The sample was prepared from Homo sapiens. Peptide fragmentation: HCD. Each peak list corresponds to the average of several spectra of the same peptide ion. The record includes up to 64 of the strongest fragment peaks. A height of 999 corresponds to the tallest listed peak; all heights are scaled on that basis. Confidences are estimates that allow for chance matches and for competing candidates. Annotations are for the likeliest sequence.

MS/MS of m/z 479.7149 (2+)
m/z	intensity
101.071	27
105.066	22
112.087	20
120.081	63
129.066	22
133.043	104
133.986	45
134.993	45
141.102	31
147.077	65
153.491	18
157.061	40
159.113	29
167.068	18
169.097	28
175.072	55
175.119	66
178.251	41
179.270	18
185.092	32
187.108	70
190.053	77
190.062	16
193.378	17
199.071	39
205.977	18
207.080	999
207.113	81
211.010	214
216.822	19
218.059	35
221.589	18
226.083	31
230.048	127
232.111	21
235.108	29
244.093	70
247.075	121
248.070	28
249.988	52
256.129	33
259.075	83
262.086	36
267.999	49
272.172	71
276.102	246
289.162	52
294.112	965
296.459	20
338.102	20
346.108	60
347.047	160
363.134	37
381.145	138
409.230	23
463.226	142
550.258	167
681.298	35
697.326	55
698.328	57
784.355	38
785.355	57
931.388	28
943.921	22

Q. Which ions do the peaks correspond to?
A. 175.119 y1 +R; 289.162 y3 +GG; 463.226 y5 +SS; 550.258 y6 +S; 697.326 y7 +F; 784.355 y8 +S; 175.072 b2 +SS; 157.061 b2-18; 244.093 b3-18; 147.077 a2; 112.087 imm R-17; 120.081 imm F

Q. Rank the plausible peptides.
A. SSSFSSSGGR
Estimated probability: 99%
Not ruled out: none found

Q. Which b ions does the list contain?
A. b2.